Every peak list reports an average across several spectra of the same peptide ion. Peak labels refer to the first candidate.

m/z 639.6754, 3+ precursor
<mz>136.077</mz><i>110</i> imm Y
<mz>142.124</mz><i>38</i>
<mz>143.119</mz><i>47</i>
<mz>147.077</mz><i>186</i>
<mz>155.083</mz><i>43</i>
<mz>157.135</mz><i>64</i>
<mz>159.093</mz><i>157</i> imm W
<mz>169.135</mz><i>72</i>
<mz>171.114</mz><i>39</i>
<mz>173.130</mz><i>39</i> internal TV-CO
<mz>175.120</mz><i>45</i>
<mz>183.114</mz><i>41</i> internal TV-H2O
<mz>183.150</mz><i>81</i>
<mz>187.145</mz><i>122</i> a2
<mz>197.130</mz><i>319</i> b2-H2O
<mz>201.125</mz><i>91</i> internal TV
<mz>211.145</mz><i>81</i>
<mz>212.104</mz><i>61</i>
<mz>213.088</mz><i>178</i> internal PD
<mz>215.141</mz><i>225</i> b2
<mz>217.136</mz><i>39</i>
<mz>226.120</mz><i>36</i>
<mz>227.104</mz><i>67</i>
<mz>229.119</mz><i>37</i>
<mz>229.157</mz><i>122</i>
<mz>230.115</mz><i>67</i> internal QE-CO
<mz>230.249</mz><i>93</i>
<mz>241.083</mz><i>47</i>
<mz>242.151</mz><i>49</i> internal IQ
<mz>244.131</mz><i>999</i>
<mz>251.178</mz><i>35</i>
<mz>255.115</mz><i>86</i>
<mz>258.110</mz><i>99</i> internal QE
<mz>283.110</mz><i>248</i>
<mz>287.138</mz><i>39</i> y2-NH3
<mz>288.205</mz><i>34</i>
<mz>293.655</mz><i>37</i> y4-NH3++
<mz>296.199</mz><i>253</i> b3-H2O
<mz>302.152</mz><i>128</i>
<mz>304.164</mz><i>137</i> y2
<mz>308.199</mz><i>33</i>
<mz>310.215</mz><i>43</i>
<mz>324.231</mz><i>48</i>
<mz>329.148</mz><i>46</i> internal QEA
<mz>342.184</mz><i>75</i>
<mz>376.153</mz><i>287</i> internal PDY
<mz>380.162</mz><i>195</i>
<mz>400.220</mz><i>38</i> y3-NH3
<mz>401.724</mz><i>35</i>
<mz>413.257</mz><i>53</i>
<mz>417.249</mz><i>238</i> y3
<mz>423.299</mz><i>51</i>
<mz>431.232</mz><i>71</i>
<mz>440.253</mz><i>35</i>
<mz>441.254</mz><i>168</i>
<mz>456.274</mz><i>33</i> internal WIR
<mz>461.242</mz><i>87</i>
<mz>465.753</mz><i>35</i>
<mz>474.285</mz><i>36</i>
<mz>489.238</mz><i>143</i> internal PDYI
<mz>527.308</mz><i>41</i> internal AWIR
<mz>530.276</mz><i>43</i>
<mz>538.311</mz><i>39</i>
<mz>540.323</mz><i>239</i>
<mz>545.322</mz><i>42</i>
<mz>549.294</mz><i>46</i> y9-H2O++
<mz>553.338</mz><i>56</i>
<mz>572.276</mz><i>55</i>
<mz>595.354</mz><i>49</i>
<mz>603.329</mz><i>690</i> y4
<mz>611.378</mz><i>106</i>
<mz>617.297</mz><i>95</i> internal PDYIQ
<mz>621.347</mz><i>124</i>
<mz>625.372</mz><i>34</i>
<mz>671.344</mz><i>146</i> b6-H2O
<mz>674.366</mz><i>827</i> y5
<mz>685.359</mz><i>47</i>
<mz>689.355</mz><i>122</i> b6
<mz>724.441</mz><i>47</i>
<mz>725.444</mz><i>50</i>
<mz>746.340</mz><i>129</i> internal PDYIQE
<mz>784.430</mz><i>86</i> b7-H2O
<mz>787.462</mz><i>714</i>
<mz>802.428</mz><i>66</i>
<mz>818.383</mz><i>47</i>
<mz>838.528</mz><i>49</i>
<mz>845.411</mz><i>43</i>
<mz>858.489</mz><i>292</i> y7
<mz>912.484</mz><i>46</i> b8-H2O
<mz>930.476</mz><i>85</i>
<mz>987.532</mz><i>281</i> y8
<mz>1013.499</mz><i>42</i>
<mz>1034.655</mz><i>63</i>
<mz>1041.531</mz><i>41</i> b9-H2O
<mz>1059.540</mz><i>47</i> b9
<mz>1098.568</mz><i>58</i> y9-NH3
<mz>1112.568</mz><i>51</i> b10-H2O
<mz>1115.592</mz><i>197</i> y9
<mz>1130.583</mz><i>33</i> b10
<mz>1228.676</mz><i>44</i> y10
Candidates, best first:
  LTVPDYIQEALAWIRE (confidence 99%)
Monoisotopic mass: 1916.0044 Da
Backbone bonds with an ion: 10 of 15
Order taken from the database: L1-T2, V3-Y6, R15-E16

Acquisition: Organism(s): Escherichia coli. MS/MS fragmentation: HCD.